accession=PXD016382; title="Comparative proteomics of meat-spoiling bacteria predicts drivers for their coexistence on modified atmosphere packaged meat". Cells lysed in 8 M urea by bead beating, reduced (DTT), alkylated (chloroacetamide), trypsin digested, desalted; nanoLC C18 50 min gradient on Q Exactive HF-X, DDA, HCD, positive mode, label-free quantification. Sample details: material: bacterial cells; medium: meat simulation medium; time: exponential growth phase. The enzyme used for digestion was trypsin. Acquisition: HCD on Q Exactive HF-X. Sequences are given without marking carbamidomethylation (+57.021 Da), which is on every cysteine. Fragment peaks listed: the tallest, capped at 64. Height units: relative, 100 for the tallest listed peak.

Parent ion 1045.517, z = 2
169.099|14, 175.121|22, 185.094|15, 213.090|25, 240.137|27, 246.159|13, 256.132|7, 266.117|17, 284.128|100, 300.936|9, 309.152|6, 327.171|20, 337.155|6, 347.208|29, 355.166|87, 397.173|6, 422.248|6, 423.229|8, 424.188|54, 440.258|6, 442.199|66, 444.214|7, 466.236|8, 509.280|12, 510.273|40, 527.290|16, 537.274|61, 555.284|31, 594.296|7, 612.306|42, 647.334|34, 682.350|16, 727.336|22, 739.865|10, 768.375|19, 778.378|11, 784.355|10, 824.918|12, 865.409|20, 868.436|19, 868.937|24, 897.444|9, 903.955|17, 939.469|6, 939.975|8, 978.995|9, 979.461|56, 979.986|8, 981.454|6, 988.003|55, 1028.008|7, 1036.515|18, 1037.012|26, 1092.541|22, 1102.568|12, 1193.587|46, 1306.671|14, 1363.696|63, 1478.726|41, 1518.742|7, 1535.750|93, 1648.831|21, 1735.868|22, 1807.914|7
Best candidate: DPAASLGN(+0.98)GLTINSMHYTAR
Confidence: very high, 99%
Molecular formula: C88H140N26O31S
Source protein: Arginine deiminase (arcA, A0AAW9JM70)
Position in protein: 161-180
Species: Carnobacterium maltaromaticum
Observed mass: 2089.019 Da
Assignments:
169.099|14 internal PA, 175.121|22 y1, 185.094|15 a2, 213.090|25 b2, 240.137|27 internal PAA, 246.159|13 y2, 256.132|7 a3, 266.117|17 b3-H2O, 284.128|100 b3, 300.936|9 ?, 309.152|6 ?, 327.171|20 a4, 337.155|6 b4-H2O, 347.208|29 y3, 355.166|87 b4, 397.173|6 ?, 422.248|6 ?, 423.229|8 ?, 424.188|54 b5-H2O, 440.258|6 internal PAASL, 442.199|66 b5, 444.214|7 ?, 466.236|8 ?, 509.280|12 ?, 510.273|40 y4, 527.290|16 a6, 537.274|61 b6-H2O, 555.284|31 b6, 594.296|7 b7-H2O, 612.306|42 b7, 647.334|34 y5, 682.350|16 y12 2+, 727.336|22 b8, 739.865|10 y13 2+, 768.375|19 y14 2+, 778.378|11 y6, 784.355|10 b9, 824.918|12 y15 2+, 865.409|20 y7, 868.436|19 y16 2+, 868.937|24 y16 2+ 13C, 897.444|9 b10, 903.955|17 y17 2+, 939.469|6 y18 2+, 939.975|8 y18 2+ 13C, 978.995|9 y19-H2O 2+, 979.461|56 y8, 979.986|8 ?, 981.454|6 ?, 988.003|55 y19 2+, 1028.008|7 ?, 1036.515|18 precursor-H2O 2+, 1037.012|26 precursor-H2O 2+ 13C, 1092.541|22 y9, 1102.568|12 ?, 1193.587|46 y10, 1306.671|14 y11, 1363.696|63 y12, 1478.726|41 y13, 1518.742|7 ?, 1535.750|93 y14, 1648.831|21 y15, 1735.868|22 y16, 1807.914|7 ?